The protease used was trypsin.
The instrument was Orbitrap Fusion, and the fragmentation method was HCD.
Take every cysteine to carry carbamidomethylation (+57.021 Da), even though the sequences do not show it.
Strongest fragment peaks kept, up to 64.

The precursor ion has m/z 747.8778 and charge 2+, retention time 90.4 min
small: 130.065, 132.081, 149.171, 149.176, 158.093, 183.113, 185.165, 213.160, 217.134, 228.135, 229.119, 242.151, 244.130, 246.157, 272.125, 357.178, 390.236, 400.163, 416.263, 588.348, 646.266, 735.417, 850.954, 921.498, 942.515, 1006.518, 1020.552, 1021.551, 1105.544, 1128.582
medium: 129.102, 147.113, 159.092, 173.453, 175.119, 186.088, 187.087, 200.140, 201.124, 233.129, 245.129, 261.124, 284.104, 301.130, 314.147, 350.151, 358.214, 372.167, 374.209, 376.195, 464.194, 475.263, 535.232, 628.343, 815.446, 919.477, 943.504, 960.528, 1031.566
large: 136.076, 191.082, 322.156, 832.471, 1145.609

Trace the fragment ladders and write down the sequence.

The precursor at m/z 747.8778, charge 2+, has a neutral mass of 1493.741 Da.

Series: y; read from: C-terminus; start: water plus a proton (19.018):
y1 175.119: +156.101 = R
y? 376.195: +201.076 = a gap that may be N + S (this step gives no order)
y? 475.263: +99.068 = V
y? 588.348: +113.085 = L/I
y? 735.417: +147.069 = F
y? 832.471: +97.054 = P
y? 960.528: +128.057 = Q
y? 1031.566: +71.038 = A
y? 1145.609: +114.043 = N
From the last y ion to the whole peptide (MH+): 349.14 = a gap that may be W + Y (this step gives no order)

The b series is read from the N-terminus and starts from a proton (1.007):
b2 350.151: +349.144 = a gap that may be W + Y (this step gives no order)
b3 464.194: +114.043 = N
b4 535.232: +71.038 = A

Result: [349.144 Da]NAQPFLV[201.076 Da]R, incomplete where a mass is shown. Mass does not tell L from I, so L stands for either.

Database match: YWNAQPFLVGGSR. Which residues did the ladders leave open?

- YW: calculated 349.143, observed 349.144
- GGS: calculated 201.075, observed 201.076
Whole peptide: calculated 1493.742 Da, measured 1493.741.

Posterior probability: 0.99
Fragment matches: 136.08 immonium Y, 158.09 y(1)-NH3, 159.09 immonium W, 175.12 y(1), 185.17 LV-CO internal, 186.09 NA internal, 213.16 LV internal, 217.13 PF-CO internal, 245.13 PF internal, 301.13 WN internal, 314.15 NAQ internal, 322.16 a(2), 350.15 b(2), 358.21 PFL internal, 372.17 WNA internal, 376.20 y(4), 464.19 b(3), 475.26 y(5), 535.23 b(4), 588.35 y(6), 646.27 b(5)-NH3, 735.42 y(7), 815.45 y(8)-NH3, 832.47 y(8), 942.52 y(9)-H2O, 943.50 y(9)-NH3, 960.53 y(9), 1031.57 y(10), 1128.58 y(11)-NH3, 1145.61 y(11)